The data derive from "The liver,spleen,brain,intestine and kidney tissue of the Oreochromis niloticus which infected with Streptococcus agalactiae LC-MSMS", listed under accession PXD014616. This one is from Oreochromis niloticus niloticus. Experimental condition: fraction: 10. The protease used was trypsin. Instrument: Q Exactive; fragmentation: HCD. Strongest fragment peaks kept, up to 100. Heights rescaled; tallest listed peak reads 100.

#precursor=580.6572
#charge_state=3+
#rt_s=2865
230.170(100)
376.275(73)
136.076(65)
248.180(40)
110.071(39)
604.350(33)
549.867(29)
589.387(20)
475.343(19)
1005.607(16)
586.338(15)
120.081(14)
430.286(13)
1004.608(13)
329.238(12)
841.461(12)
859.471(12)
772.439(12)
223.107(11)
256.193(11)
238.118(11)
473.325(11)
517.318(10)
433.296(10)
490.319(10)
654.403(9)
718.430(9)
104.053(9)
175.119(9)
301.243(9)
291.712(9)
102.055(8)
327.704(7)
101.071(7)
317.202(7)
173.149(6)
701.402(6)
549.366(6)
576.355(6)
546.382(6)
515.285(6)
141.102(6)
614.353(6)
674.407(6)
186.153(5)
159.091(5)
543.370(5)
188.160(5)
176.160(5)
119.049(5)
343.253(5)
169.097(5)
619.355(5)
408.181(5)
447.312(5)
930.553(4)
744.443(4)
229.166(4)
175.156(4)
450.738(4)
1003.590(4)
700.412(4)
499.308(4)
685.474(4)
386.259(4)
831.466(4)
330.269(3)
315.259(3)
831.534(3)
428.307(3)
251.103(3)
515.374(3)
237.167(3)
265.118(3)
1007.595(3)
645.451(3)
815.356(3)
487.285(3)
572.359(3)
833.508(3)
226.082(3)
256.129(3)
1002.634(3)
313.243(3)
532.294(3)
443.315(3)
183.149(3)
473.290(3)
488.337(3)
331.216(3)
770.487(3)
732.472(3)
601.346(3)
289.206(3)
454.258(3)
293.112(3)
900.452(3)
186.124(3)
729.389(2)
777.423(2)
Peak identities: 102.055 imm E, 136.076 imm Y, 230.170 intact tag, 238.118 int SPA-H2O, 256.129 int SPA, 289.206 a1, 317.202 b1, 376.275 y1, 430.286 b2, 475.343 y2, 499.308 b3-H2O, 517.318 b3, 572.359 y3-NH3, 576.355 a4, 586.338 b4-H2O, 589.387 y3, 604.350 b4, 700.412 y4-H2O, 701.402 b5, 718.430 y4, 744.443 a6, 772.439 b6, 841.461 b7-H2O, 859.471 b7
Top candidate: [TMT6plex]-SISSPASYENVK[TMT6plex]
Confidence: 99%
Formula: C71[13C]8H128N16[15N]2O25
Calculated mass: 1738.9507 Da
Mass error: -0.5 ppm
Bonds covered: 11 of 11
Organism: Oreochromis niloticus
Cleavage: one end was not made by the enzyme